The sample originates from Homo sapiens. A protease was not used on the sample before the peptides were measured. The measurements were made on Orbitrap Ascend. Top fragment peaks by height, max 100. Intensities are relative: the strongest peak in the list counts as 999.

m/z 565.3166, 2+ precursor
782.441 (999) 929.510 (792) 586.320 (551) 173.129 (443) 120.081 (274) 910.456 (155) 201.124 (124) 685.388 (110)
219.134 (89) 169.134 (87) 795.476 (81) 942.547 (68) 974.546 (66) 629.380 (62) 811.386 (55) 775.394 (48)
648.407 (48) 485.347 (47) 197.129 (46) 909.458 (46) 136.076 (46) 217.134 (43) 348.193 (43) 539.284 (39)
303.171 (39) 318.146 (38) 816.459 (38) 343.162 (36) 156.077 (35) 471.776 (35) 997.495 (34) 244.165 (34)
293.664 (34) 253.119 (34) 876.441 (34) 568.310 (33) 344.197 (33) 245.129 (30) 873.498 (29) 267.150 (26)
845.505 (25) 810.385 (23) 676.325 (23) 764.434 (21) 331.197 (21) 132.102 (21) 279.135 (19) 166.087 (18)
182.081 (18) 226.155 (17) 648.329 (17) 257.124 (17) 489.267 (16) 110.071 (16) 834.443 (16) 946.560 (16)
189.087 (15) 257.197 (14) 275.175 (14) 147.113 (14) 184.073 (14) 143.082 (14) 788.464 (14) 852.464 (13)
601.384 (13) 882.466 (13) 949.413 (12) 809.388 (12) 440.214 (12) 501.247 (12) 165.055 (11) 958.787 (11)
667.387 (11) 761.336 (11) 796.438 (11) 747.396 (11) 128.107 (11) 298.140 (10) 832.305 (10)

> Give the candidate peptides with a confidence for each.
SIFPVPSASPK - 99%

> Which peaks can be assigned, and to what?
imm F 120.081
y1 147.113
internal PV-CO 169.134
a2 173.129
internal PV 197.129
b2 201.124
internal FP-CO 217.134
y2-H2O 226.155
y2 244.165
internal FP 245.129
y6^2 293.664
y3 331.197
internal PSAS 343.162
internal FPV 344.197
b3 348.193
internal PSASP 440.214
y5 489.267
internal PVPSAS 539.284
y6-H2O 568.310
y6 586.320
y7 685.388
y8-H2O 764.434
y8 782.441
y9 929.510
Another precursor seems to contribute: STFFYPKLK (2+), giving b2 189.087, y4 485.347, y5 648.407, y6 795.476, y7 942.547